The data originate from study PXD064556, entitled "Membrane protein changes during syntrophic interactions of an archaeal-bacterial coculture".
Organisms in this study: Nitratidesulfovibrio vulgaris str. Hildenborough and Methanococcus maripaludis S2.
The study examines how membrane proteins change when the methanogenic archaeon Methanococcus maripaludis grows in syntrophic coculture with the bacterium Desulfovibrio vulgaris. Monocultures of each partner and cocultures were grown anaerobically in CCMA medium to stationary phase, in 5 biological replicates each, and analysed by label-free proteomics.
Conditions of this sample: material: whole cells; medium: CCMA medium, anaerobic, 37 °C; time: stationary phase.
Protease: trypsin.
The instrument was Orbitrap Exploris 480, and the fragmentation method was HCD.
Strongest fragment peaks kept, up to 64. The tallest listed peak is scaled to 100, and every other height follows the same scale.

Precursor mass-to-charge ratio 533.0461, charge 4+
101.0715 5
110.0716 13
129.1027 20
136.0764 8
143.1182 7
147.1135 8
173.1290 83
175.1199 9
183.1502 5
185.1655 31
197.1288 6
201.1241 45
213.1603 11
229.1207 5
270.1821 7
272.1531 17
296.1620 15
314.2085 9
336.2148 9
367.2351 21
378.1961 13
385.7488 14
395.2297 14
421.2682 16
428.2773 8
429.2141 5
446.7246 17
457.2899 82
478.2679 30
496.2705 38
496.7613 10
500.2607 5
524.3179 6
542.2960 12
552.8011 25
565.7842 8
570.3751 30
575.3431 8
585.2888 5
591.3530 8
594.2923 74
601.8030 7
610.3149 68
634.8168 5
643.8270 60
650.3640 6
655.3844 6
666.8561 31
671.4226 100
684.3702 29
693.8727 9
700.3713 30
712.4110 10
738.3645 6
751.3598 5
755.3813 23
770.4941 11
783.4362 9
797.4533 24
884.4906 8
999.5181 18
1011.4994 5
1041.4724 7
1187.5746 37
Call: AALKGDAGLLDIVHPDDRPR, highly likely
Modifications: none | Calculated monoisotopic mass: 2128.1389 Da | Precursor mass error: +7.7 ppm | Share of listed intensity explained: 24% | Backbone bonds with an ion: 9 of 19 | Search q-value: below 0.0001 | Protein: PAS domain-containing protein (DVU_1182, Q72CV1) | Location: 227-246 | Taxon: Nitratidesulfovibrio vulgaris | Observed mass: 2128.155 Da | Order not fixed by the main ion series: A1-G8, I12-V13, P15-D16, R18-P19
Interpreted peaks:
| m/z | ion |
|---|---|
| 110.0716 | imm H |
| 175.1199 | y1 |
| 272.1531 | y4(2+) |
| 367.2351 | b4-17 |
| 378.1961 | y6(2+) |
| 428.2773 | y3 |
| 446.7246 | y7(2+) |
| 552.8011 | y9(2+) |
| 601.8030 | y10-17(2+) |
| 610.3149 | y10(2+) |
| 666.8561 | y11(2+) |
| 684.3702 | b8 |
| 755.3813 | y6 |
| 797.4533 | b9 |
Likely co-fragmented peptide: TVIVGMDTAHSVLEK (3+), giving y1 147.1135, b2 201.1241, b3 314.2085, y5 575.3431, y7 783.4362, y8 884.4906, y9 999.5181, y11 1187.5746